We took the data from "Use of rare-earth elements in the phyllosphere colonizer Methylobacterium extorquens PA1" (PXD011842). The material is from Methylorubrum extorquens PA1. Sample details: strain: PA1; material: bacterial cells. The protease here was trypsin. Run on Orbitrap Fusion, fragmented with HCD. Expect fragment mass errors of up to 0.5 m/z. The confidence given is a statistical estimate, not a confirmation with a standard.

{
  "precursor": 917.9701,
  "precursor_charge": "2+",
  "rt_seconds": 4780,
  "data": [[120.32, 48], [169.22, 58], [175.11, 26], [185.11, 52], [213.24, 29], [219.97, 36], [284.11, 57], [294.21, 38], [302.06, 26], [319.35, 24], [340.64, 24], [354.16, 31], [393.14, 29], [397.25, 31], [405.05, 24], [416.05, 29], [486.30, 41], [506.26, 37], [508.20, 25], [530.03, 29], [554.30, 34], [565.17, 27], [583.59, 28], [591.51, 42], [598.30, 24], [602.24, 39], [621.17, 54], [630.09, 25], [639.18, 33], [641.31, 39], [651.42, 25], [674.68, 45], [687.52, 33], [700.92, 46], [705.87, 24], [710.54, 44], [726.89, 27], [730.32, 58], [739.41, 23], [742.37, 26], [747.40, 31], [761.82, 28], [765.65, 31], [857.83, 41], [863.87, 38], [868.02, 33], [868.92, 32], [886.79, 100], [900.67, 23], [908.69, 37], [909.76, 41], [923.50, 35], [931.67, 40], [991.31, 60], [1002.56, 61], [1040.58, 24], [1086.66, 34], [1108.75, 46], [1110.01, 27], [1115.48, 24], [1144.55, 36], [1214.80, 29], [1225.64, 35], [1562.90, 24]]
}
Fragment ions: y1 +R = 175.11, y8 = 1002.56, y9 +L = 1115.48, y10 +V = 1214.80, b6 = 621.17, p-H2O²⁺ = 908.69, imm. F = 120.32
Suggested sequence: TFETAAVLHDFTLDVR
Est. probability: 0.60
Precursor neutral mass: 1833.926 Da